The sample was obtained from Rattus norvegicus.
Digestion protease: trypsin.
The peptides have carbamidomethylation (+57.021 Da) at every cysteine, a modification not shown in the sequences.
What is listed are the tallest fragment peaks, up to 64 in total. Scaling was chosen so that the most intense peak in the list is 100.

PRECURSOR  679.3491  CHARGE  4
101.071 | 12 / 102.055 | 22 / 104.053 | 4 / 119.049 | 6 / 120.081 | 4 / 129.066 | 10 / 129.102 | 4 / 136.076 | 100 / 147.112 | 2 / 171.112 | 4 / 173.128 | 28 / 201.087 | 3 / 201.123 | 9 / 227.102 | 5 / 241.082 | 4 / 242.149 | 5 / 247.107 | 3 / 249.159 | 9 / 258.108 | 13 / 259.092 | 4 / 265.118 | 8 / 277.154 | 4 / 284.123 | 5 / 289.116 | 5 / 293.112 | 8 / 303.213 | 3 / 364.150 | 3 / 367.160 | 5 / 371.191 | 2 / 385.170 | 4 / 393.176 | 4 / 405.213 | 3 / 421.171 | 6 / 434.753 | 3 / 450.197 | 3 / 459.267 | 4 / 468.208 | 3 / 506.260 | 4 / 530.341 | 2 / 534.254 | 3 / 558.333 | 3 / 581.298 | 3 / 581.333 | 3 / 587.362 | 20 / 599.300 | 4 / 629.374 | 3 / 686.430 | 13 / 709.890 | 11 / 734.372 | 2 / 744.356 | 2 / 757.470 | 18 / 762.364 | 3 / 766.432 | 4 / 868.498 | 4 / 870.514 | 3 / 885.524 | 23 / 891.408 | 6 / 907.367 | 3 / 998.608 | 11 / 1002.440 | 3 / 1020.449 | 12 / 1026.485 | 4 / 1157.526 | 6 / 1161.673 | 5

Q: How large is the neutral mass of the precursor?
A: Using (m/z − 1.00728) × 4, the mass is 2713.367 Da.

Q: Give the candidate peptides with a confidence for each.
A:
1. LPEGTTYEEYLGAEYLQAVGNIRK (firm)

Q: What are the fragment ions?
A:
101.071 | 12 immonium Q / 102.055 | 22 immonium E / 104.053 | 4 ? / 119.049 | 6 ? / 120.081 | 4 ? / 129.066 | 10 internal GA / 129.102 | 4 y1-18 / 136.076 | 100 immonium Y / 147.112 | 2 y1 / 171.112 | 4 internal LG / 173.128 | 28 ? / 201.087 | 3 internal AE / 201.123 | 9 ? / 227.102 | 5 internal PE / 241.082 | 4 internal EE-18 / 242.149 | 5 internal LQ / 247.107 | 3 internal TY-18 / 249.159 | 9 internal YL-28 / 258.108 | 13 internal GAE / 259.092 | 4 internal EE / 265.118 | 8 internal TY / 277.154 | 4 internal YL / 284.123 | 5 internal PEG / 289.116 | 5 ? / 293.112 | 8 internal YE / 303.213 | 3 y2 / 364.150 | 3 internal AEY / 367.160 | 5 ? / 371.191 | 2 internal LGAE / 385.170 | 4 internal PEGT / 393.176 | 4 ? / 405.213 | 3 internal YLQ / 421.171 | 6 internal GAEY / 434.753 | 3 y8-17^2 / 450.197 | 3 ? / 459.267 | 4 ? / 468.208 | 3 ? / 506.260 | 4 ? / 530.341 | 2 y4 / 534.254 | 3 internal EYLQ / 558.333 | 3 ? / 581.298 | 3 ? / 581.333 | 3 y10^2 / 587.362 | 20 y5 / 599.300 | 4 b6 / 629.374 | 3 ? / 686.430 | 13 y6 / 709.890 | 11 y13^2 / 734.372 | 2 a7 / 744.356 | 2 b7-18 / 757.470 | 18 y7 / 762.364 | 3 b7 / 766.432 | 4 y14^2 / 868.498 | 4 y8-17 / 870.514 | 3 ? / 885.524 | 23 y8 / 891.408 | 6 b8 / 907.367 | 3 ? / 998.608 | 11 y9 / 1002.440 | 3 b9-18 / 1020.449 | 12 b9 / 1026.485 | 4 ? / 1157.526 | 6 ? / 1161.673 | 5 y10

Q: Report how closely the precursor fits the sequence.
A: The error is +2.7 ppm relative to the theoretical m/z of 679.3473.

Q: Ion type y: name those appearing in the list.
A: y1, y2, y4, y5, y6, y7, y8, y9, y10, y13 and y14.